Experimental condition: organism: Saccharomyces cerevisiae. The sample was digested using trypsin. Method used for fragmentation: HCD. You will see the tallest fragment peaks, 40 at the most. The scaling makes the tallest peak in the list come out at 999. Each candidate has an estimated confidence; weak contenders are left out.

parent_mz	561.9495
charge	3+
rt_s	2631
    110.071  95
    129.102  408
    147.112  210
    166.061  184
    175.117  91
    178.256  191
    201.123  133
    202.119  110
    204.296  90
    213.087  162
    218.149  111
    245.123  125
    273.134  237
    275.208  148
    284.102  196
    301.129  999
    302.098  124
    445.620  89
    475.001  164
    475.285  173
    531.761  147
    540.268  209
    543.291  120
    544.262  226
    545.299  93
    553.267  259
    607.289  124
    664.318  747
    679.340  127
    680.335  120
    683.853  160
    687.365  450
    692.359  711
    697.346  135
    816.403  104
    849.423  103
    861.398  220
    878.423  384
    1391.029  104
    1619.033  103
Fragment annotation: 147.11 = y1 | 275.21 = y2 | 475.29 = y4 | 687.37 = y6 | 816.40 = y7 | 692.36 = y12++ | 301.13 = b2 | 129.10 = y1-H2O | 683.85 = y12-NH3++ | 273.13 = a2 | 697.35 = internal-PDINKE | 110.07 = imm(H)
First choice: YHPDINKEPDAEKK - 90%
Modified residues: none | Molecular formula: C74H114N20O25 | Theoretical neutral mass: 1682.8264 Da | Matched intensity: 44% | Precursor neutral mass: 1682.827 Da | Residues the ladder does not order: Y1-H2, P3-K7, P9-D10, A11-E12